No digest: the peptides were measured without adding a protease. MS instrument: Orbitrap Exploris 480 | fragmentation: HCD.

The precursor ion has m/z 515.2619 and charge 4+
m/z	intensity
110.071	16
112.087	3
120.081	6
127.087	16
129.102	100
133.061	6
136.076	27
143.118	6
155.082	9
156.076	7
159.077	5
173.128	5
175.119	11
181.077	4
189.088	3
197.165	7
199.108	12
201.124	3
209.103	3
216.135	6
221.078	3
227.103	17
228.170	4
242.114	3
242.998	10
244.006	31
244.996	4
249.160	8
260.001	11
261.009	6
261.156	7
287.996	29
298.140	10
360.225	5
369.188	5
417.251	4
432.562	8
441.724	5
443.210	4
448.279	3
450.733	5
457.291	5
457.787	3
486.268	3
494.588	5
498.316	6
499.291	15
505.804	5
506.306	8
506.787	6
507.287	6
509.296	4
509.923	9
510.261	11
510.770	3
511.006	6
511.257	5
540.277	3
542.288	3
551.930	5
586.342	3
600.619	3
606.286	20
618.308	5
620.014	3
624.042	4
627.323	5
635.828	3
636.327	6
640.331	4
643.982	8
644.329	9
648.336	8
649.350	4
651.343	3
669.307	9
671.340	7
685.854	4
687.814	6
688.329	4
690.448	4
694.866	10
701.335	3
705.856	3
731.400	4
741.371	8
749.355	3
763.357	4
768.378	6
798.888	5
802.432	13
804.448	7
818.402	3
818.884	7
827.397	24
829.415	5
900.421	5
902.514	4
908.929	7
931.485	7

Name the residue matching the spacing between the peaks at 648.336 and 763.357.
The gap equals 115.021 and corresponds to aspartate (D), which has a residue mass of 115.027.

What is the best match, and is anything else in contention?
KLYGDADYLEERHRHR (high)

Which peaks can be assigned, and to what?
175.119 -> y1 +R, 510.261 -> y7^2+, 432.562 -> y9^3+ +YL, 705.856 -> y10^2+ +D, 741.371 -> y11^2+ +A, 494.588 -> y11^3+, 798.888 -> y12^2+ +D, 827.397 -> y13^2+ +G, 551.930 -> y13^3+, 908.929 -> y14^2+ +Y, 606.286 -> y14^3+, 643.982 -> y15^3+ +L, 648.336 -> b6, 763.357 -> b7 +D, 818.884 -> y13-NH3^2+, 900.421 -> y14-NH3^2+, 511.257 -> b9-H2O^2+, 511.006 -> parent-NH3^4+, 110.071 -> immonium H, 112.087 -> immonium R-NH3, 136.076 -> immonium Y

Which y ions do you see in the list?
y1, y7, y9, y10, y11, y12, y13, y14 and y15.

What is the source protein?
CTP synthase 1 (CTPS1, P17812, Homo sapiens), residues 466 to 481.

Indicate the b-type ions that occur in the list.
b6 and b7.

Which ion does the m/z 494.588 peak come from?
At m/z 494.588 the ion is y11^3+, which denotes the last 11 residues (ADYLEERHRHR), charge 3+.